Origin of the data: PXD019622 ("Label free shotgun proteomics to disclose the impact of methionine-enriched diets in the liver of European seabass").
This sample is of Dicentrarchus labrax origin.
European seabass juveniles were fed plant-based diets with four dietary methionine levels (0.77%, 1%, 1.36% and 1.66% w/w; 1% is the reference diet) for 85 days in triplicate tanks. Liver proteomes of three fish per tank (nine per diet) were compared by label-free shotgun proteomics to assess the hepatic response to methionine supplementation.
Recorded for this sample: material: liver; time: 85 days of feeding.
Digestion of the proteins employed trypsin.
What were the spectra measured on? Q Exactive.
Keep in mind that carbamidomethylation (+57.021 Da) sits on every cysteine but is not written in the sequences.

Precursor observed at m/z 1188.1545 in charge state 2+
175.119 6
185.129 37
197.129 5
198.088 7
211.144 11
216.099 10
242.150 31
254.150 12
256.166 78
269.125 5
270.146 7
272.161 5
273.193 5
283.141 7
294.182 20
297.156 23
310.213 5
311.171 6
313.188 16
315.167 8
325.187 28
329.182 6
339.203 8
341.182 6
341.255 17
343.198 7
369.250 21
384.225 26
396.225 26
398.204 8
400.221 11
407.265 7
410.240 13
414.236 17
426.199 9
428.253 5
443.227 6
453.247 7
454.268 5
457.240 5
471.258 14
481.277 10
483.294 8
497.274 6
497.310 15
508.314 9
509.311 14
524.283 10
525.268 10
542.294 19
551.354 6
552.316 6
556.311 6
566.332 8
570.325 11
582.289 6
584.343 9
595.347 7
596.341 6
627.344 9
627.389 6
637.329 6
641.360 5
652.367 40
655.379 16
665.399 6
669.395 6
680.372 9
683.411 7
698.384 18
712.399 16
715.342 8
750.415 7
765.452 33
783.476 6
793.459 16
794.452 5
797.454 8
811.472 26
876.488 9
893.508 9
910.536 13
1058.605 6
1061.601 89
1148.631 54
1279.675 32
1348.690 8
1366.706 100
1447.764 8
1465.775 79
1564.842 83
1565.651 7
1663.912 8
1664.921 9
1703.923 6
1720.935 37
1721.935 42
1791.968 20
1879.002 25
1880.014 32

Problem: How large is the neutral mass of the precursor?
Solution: 2374.294 Da, i.e. (m/z − 1.00728) × 2.

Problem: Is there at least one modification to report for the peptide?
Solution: No reportable modification.

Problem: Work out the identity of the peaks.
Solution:
y2 294.182
y3 407.265
y4 508.314
y5 595.347
y6 652.367
y7 765.452
y8 893.508
y10 1061.601
y11 1148.631
y12 1279.675
y13 1366.706
y14 1465.775
y15 1564.842
y16 1663.912
y17 1720.935
y18 1791.968
y19 1879.002
b2 185.129
b3 256.166
b4 369.250
b5 497.310
b6 584.343
b7 655.379
b8 712.399
b9 811.472
b10 910.536
y8-NH3 876.488
y13-H2O 1348.690
y14-H2O 1447.764
b6-H2O 566.332
b9-H2O 793.459
a4 341.255
a9 783.476
int QS-H2O 198.088
int QS 216.099
int LQ 242.150
int PAQ 297.156
int LQS-H2O 311.171
int ALQ 313.188
int SAGV 315.167
int LQS 329.182
int AALQ 384.225
int ALQS 400.221
int PAQL 410.240
y16 M+1 1664.921
y17 M+1 1721.935
y19 M+1 1880.014

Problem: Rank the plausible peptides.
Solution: IAALQSAGVVVSMSPAQLGSTIFK
Certainty: 0.99
Alternatives: none

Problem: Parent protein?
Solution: Succinate--CoA ligase [ADP/GDP-forming] subunit alpha, mitochondrial (SUCLG1, A0A8C4IX68), residues 300 to 323.